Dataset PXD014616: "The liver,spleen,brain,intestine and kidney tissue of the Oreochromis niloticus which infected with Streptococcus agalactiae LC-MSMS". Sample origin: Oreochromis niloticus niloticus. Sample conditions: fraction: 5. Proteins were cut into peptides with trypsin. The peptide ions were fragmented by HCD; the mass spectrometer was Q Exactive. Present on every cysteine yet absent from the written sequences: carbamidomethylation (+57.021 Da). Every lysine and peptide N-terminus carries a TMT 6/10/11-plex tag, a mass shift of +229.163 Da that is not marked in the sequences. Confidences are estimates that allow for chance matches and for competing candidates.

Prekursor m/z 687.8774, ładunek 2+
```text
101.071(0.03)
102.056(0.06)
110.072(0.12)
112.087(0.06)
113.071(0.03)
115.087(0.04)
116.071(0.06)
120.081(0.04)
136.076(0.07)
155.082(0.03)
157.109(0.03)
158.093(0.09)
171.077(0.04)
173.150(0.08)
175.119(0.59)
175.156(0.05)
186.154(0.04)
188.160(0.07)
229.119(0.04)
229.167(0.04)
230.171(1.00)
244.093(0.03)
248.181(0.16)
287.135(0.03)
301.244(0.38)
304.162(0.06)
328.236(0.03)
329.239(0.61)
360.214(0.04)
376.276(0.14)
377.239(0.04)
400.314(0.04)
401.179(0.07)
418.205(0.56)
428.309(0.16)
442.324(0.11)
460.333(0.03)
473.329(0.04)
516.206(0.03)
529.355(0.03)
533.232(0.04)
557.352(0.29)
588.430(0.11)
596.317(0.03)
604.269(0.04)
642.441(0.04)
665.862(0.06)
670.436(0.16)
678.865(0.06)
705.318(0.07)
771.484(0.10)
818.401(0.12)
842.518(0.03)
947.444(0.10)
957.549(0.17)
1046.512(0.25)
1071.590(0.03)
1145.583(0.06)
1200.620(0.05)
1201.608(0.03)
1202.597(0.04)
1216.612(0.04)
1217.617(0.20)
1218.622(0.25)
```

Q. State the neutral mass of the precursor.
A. From (m/z − 1.00728) × 2 we get 1373.740 Da.

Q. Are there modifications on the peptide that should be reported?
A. Negative.

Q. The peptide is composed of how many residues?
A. 10 residues in total.

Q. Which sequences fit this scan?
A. VVELTADNER [0.99]

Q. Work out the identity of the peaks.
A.
175.119 → y1
304.162 → y2
418.205 → y3
533.232 → y4
604.269 → y5
705.318 → y6
818.401 → y7
947.444 → y8
1046.512 → y9
329.239 → b1
428.309 → b2
557.352 → b3
670.436 → b4
771.484 → b5
842.518 → b6
957.549 → b7
1071.590 → b8
157.109 → y1-H2O
158.093 → y1-NH3
287.135 → y2-NH3
401.179 → y3-NH3
516.206 → y4-NH3
301.244 → a1
400.314 → a2
529.355 → a3
642.441 → a4
678.865 → precursor-H2O^2
229.119 → int VE
244.093 → int NE
102.056 → imm(E)
112.087 → imm(R-NH3)
230.171 → tag ion

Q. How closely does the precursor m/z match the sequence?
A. Theoretical m/z 687.8750; mass error +3.6 ppm.

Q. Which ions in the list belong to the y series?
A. y1, y2, y3, y4, y5, y6, y7, y8 and y9.